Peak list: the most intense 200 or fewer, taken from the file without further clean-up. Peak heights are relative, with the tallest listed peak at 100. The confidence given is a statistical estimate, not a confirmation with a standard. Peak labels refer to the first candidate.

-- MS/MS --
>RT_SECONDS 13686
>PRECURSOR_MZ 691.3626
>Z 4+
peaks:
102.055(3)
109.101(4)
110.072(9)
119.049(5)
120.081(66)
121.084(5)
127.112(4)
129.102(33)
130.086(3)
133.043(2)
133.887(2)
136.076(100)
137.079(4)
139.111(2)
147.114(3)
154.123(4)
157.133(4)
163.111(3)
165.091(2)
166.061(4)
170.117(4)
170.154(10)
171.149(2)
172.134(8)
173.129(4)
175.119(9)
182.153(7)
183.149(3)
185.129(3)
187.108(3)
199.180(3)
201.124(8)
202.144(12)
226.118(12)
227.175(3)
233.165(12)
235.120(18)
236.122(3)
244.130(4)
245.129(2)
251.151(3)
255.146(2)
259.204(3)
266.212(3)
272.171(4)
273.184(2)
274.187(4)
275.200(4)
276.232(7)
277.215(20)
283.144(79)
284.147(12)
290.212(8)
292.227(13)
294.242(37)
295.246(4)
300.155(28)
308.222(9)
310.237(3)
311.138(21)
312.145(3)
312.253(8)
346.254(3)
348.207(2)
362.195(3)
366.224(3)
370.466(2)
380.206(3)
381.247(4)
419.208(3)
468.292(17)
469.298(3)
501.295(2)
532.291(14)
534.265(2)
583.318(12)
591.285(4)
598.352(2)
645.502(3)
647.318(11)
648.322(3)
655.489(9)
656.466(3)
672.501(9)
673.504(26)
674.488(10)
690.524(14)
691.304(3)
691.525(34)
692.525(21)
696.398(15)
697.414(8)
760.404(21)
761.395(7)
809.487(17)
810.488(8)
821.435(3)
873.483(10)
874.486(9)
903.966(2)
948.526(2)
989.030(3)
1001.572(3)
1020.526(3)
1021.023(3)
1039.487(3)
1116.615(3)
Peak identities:
y(1)	175.119
y(2)	272.171
y(3)	419.208
y(4)	532.291
y(5)	647.318
y(6)	760.404
y(7)	873.483
y(8)	1001.572
y(8)++	501.295
y(9)	1116.615
y(17)++	1020.526
b(2)	311.138
y(2)-NH3	255.146
y(4)-CH4SO	468.292
y(5)-CH4SO	583.318
y(6)-CH4SO	696.398
y(7)-CH4SO	809.487
y(8)-CH4SO++	469.298
a(2)	283.144
int. IA-CO	157.133
int. IA	185.129
int. LL-CO	199.180
int. LL	227.175
int. PH	235.120
int. DK	244.130
int. HL	251.151
int. IAD	300.155
int. PHLQD	591.285
imm H	110.072
imm F	120.081
imm Y	136.076
imm F iso1	121.084
imm Y iso1	137.079
int. PH iso1	236.122
a(2) iso1	284.147
y(5) iso1	648.322
y(7)-CH4SO iso1	810.488
y(7) iso1	874.486
y(17)++ iso1	1021.023
Likeliest peptide: YFIADLPHLQDSFVDKLLDLM(ox)PR
Chance of being right: 0.99
Modified residues: oxidation on M21
Molecular formula: C128H196N30O36S
Precursor mass error: +2.3 ppm
Protein: Integrator complex subunit 4 (INTS4, Q96HW7)
Residues: 764-786
Organism: Homo sapiens
Order not shown by the fragments: Y1-F2, I3-L6, P7-V14

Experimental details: The sample comes from Homo sapiens. Experimental condition: strain: primary human umbilical vein endothelial cells (HUVEC); material: cells; extract: nuclear protein fraction; treatment: untreated control; method: Q Exactive, data-dependent label-free. Peptides were produced with trypsin as the protease. Fragmentation used: HCD.